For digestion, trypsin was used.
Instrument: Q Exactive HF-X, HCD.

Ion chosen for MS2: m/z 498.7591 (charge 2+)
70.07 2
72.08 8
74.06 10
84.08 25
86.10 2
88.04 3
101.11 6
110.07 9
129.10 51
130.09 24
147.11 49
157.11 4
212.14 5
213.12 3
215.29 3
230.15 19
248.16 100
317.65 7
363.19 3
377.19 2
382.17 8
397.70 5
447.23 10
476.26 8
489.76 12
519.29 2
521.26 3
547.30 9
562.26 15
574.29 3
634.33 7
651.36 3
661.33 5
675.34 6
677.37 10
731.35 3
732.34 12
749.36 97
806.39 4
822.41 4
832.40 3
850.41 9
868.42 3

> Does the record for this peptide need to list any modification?
No modification to report.

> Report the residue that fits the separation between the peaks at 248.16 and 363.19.
The separation is 115.03, consistent with aspartate (D) at residue mass 115.03.

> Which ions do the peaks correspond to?
y1 +K at 147.11 | y2 +T at 248.16 | y3 +D at 363.19 | y5 +AS at 521.26 | b3 +RGY at 377.19 | b4 +V at 476.26 | b5 +A at 547.30 | b6 +S at 634.33 | b7 +D at 749.36 | b8 +T at 850.41 | y1-H2O at 129.10 | y1-NH3 at 130.09 | y2-H2O at 230.15 | b7-H2O at 731.35 | b7-NH3 at 732.34 | b8-H2O at 832.40 | a8 at 822.41 | p-H2O++ at 489.76 | imm. V at 72.08 | imm. T at 74.06 | imm. K-NH3 at 84.08 | imm. D at 88.04 | imm. K at 101.11

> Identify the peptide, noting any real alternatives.
RGYVASDTK - 0.99

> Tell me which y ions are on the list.
y1, y2, y3 and y5.

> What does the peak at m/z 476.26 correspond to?
That's b4 at m/z 476.26, in other words the first 4 residues (RGYV), charge 1+.

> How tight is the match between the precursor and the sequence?
m/z calculated: 498.7591. Resulting error: 0.0 ppm.

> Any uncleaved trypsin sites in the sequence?
The number of missed sites is 1: after R1.